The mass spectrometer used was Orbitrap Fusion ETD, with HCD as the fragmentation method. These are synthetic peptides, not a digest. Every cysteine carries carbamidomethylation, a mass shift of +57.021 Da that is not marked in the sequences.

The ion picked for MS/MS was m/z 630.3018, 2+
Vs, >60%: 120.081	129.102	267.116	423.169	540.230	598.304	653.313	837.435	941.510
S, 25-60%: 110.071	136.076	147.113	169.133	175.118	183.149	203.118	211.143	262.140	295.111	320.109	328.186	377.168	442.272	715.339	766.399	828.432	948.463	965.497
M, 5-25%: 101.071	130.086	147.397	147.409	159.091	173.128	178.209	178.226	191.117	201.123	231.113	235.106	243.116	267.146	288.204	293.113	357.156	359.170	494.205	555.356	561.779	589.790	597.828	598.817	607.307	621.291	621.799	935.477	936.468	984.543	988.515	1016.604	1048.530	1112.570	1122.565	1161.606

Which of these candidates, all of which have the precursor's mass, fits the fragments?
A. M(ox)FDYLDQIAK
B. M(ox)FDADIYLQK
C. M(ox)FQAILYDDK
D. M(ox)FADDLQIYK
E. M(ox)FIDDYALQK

Answer C: M(ox)FQAILYDDK.

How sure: 99%
Peak assignments:
y1: 147.113
y2: 262.140
y3: 377.168
y4: 540.230
y5: 653.313
y6: 766.399
y7: 837.435
y8: 965.497
y9: 1112.570
b2: 295.111
b3: 423.169
b4: 494.205
y1-H2O: 129.102
y1-NH3: 130.086
y8-NH3: 948.463
b2-CH4SO: 231.113
b3-CH4SO: 359.170
a2: 267.116
p-CH4SO++: 598.304
p-H2O++: 621.291
immonium Q: 101.071
immonium F: 120.081
immonium Y: 136.076
p-H2O++ M+1: 621.799